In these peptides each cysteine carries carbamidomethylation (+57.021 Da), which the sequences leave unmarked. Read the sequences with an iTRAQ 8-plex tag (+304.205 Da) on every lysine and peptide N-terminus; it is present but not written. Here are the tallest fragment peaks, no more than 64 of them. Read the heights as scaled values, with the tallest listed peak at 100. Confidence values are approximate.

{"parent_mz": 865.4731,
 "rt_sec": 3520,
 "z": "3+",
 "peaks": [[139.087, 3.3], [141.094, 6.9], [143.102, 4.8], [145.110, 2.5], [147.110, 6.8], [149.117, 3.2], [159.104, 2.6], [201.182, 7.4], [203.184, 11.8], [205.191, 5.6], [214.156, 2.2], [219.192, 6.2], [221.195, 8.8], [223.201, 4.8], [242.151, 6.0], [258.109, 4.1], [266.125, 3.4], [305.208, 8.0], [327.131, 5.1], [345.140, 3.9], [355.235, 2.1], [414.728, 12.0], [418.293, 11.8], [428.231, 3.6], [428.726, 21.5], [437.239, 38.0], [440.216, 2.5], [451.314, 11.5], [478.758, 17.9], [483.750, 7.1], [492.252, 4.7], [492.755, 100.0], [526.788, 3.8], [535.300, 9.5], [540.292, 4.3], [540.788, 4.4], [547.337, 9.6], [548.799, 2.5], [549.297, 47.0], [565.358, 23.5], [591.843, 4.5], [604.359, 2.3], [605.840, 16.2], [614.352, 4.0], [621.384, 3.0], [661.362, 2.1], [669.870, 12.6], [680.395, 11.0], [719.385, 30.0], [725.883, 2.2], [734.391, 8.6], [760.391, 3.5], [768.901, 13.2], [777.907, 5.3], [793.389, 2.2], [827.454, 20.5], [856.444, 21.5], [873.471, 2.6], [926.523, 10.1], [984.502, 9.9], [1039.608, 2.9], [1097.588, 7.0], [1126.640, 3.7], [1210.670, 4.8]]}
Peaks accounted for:
- y1 +K, 451.314
- y2 +N, 565.358
- y4 +FD, 827.454
- y5 +V, 926.523
- y6 +L, 1039.608
- y7 +S, 1126.640
- b1 +L, 418.293
- b2 +E, 547.337
- b3 +G, 604.359
- b4 +D, 719.385
- b5 +H, 856.444
- b5^2, 428.726
- b6 +Q, 984.502
- b6^2, 492.755
- b7 +L, 1097.588
- b7^2, 549.297
- b8 +L, 1210.670
- b8^2, 605.840
- b9^2 +Q, 669.870
- b10^2 +E, 734.391
- b11^2 +S, 777.907
- b6-18^2, 483.750
- b7-18^2, 540.292
- b7-17^2, 540.788
- b10-17^2, 725.883
- b11-18^2, 768.901
- internal QL-28, 214.156
- internal QL, 242.151
- internal QE, 258.109
- internal HQ, 266.125
- internal QES-18, 327.131
- internal QES, 345.140
- internal QLL, 355.235
Candidate: LEGDHQLLQESLVFDNK via the M+1 peak
Probability correct: 99%
Theoretical neutral mass: 2592.4009 Da | Explained intensity: 68% | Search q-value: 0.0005 | Precursor neutral mass: 2593.397 Da (M+1 peak) | Residues the ladder does not order: F14-D15

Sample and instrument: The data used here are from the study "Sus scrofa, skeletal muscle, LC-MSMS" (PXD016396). This one is from Sus scrofa domesticus. Cleaved with trypsin. The peptide ions were fragmented by HCD; the mass spectrometer was Orbitrap Fusion.